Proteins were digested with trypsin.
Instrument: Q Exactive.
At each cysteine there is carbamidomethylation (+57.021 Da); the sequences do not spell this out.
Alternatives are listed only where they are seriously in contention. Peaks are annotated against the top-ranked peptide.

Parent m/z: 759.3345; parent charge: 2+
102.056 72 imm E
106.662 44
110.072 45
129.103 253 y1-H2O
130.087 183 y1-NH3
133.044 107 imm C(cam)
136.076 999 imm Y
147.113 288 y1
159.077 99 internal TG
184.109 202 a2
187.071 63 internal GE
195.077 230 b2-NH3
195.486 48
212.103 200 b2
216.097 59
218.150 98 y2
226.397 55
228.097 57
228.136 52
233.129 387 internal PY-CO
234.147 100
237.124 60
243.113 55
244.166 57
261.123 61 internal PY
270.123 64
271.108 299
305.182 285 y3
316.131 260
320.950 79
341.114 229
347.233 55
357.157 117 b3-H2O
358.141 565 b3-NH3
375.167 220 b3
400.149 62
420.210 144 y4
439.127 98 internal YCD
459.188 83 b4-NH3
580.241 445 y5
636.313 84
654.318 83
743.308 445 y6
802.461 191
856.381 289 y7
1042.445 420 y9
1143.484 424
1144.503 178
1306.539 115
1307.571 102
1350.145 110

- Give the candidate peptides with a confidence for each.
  {"NPYTGELYCDSAK": "firm, 99%"}

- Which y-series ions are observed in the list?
  y1, y2, y3, y4, y5, y6, y7 and y9.

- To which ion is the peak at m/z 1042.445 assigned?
  m/z 1042.445 is labelled y9, which refers to the last 9 residues (GELYCDSAK), charge 1+.

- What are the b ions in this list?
  b2 and b3.

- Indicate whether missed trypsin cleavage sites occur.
  No missed cleavages.